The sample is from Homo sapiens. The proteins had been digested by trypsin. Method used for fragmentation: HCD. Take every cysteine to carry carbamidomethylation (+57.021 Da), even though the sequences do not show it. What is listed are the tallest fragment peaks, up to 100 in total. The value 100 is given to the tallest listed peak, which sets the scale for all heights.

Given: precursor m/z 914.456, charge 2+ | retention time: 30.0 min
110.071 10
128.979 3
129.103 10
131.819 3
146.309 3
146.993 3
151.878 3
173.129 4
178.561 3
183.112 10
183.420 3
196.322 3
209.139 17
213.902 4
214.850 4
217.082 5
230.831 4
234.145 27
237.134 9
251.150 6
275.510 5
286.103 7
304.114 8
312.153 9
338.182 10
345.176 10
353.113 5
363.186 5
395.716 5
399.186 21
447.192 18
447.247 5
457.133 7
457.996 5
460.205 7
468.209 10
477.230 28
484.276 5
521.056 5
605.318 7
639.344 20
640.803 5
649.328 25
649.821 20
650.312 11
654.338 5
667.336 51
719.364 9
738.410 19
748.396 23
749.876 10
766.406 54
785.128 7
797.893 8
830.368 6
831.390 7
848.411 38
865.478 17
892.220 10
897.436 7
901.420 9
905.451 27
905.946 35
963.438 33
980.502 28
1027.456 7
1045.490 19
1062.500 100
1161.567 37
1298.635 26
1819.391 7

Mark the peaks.
234.145 -> y2, 363.186 -> y3, 477.230 -> y4, 605.318 -> y5, 719.364 -> y6, 848.411 -> y7, 963.438 -> y8, 1062.500 -> y9, 1161.567 -> y10, 1298.635 -> y11, 649.821 -> y11(2+), 749.876 -> y13(2+), 667.336 -> b6, 766.406 -> b7, 865.478 -> b8, 980.502 -> b9, 797.893 -> b14(2+), 129.103 -> y1-H2O, 345.176 -> y3-H2O, 460.205 -> y4-NH3, 831.390 -> y7-NH3, 1045.490 -> y9-NH3, 640.803 -> y11-H2O(2+), 183.112 -> b2-H2O, 312.153 -> b3-H2O, 399.186 -> b4-H2O, 649.328 -> b6-H2O, 748.396 -> b7-H2O, 173.129 -> a2, 639.344 -> a6, 738.410 -> a7, 905.451 -> parent-H2O(2+), 905.946 -> parent-NH3(2+), 209.139 -> int(HV-CO), 217.082 -> int(SE), 237.134 -> int(HV), 251.150 -> int(LH), 286.103 -> int(SES-H2O), 304.114 -> int(SES), 338.182 -> int(SLH), 110.071 -> immonium H

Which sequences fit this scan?
LSESLHVVDENKNESK 99%

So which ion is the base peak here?
You are looking at y9 at m/z 1062.500, which corresponds to the last 9 residues (VDENKNESK), charge 1+.

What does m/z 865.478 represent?
The signal at m/z 865.478 corresponds to b8, namely the first 8 residues (LSESLHVV), charge 1+.